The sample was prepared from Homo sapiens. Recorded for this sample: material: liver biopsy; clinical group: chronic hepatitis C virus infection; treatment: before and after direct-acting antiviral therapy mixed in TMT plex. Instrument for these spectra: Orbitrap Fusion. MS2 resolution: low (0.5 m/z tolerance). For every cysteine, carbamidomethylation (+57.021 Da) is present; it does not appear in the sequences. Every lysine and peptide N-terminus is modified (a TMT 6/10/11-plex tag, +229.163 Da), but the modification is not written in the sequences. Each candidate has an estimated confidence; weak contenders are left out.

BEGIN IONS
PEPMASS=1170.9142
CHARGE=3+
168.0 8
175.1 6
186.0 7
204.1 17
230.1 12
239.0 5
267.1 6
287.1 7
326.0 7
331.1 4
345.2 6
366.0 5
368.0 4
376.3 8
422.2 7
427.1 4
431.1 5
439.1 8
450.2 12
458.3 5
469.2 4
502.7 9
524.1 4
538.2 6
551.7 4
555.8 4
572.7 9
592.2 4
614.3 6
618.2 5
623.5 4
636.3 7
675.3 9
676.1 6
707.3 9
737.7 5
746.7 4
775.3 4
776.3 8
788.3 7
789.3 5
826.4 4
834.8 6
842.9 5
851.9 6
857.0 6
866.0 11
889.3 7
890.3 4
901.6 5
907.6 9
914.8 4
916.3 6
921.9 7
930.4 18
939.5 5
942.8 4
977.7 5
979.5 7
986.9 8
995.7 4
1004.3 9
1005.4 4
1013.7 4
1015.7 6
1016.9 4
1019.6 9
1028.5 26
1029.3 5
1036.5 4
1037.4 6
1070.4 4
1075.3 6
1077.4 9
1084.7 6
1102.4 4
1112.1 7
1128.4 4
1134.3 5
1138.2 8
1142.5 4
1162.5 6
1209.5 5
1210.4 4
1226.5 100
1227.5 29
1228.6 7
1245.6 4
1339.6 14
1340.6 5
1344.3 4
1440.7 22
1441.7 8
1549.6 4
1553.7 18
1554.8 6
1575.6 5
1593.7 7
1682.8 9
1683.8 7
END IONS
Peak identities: 175.1 is y1; 287.1 is b1; 345.2 is y3; 422.2 is a2; 450.2 is b2; 458.3 is y4; 502.7 is b7-H3PO4^2; 636.3 is b3; 675.3 is y6; 707.3 is b4; 776.3 is b5-H3PO4; 788.3 is y7; 866.0 is b14-H3PO4^2; 889.3 is b6-H3PO4; 890.3 is b6-H3PO4 13C; 914.8 is b14^2; 930.4 is b15-H3PO4^2; 986.9 is b16-H3PO4^2; 1004.3 is b7-H3PO4; 1005.4 is b7-H3PO4 13C; 1037.4 is b17-H3PO4^2; 1077.4 is b17-H2O^2; 1102.4 is b7; 1142.5 is b19-H3PO4^2; 1162.5 is b9-H3PO4; 1209.5 is y11-NH3; 1210.4 is y11-NH3 13C; 1226.5 is y11; 1227.5 is y11 13C; 1339.6 is y12; 1340.6 is y12 13C; 1440.7 is y13; 1441.7 is y13 13C; 1553.7 is y14; 1554.8 is y14 13C; 1593.7 is b13-H3PO4; 1682.8 is y15; 1683.8 is y15 13C
Shortlist:
  GYWAS[Phospho]LDASTQTTHELTIPNNLIGCIIGR, 98%
Mods: phosphorylation on S5; Elemental formula: C148[13C]4H242N40[15N]O50PS; Theoretical neutral mass: 3509.7217 Da; Matched intensity: 53%; Species: Homo sapiens; Residues whose order the peaks leave open: S5-D7, A8-H14, P19-L22, G24-C25, I27-G28